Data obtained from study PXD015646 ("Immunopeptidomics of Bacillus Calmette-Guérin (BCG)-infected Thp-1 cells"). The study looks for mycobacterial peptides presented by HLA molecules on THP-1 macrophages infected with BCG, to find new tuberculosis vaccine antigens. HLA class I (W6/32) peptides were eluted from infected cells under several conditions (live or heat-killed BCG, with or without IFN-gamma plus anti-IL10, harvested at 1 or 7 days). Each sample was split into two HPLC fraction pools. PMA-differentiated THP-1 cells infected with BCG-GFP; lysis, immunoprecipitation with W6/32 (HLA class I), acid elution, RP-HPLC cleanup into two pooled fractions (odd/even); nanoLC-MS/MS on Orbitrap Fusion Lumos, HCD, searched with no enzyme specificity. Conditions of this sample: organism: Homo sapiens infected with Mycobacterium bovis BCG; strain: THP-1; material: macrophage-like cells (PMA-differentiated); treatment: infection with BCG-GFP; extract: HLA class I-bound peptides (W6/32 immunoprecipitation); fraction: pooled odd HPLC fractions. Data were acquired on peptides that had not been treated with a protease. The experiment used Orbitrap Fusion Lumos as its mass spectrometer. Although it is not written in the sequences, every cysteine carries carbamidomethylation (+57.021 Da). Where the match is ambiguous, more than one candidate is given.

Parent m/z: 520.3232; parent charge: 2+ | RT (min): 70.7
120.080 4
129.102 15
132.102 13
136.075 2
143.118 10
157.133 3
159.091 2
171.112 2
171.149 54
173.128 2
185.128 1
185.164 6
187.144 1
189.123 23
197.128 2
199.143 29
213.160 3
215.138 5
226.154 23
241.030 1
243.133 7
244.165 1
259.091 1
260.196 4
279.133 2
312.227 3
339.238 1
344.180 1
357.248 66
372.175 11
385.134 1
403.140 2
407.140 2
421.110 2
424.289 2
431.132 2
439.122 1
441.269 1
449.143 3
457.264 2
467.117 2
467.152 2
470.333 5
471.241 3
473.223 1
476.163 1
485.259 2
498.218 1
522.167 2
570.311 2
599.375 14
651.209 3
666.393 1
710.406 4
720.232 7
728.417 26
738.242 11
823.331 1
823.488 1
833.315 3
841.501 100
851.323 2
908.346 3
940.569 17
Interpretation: VVLEEIPKL
Estimated probability: 99%
Modifications: none
Explained intensity: 76%
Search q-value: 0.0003
Source protein: Syntaxin-binding protein 3 (STXBP3, O00186)
Neutral mass: 1038.632 Da
Order taken from the database: none
Interpreted peaks:
132.102: y1
260.196: y2
357.248: y3
470.333: y4
599.375: y5
728.417: y6
841.501: y7
940.569: y8
199.143: b2
312.227: b3
441.269: b4
570.311: b5
339.238: y3-H2O
710.406: y6-H2O
823.488: y7-H2O
171.149: a2
185.164: int(VL-CO)
213.160: int(VL)
215.138: int(LE-CO)
226.154: int(PK)
243.133: int(LE)
259.091: int(EE)
372.175: int(LEE)
471.241: int(VLEE)
485.259: int(LEEI)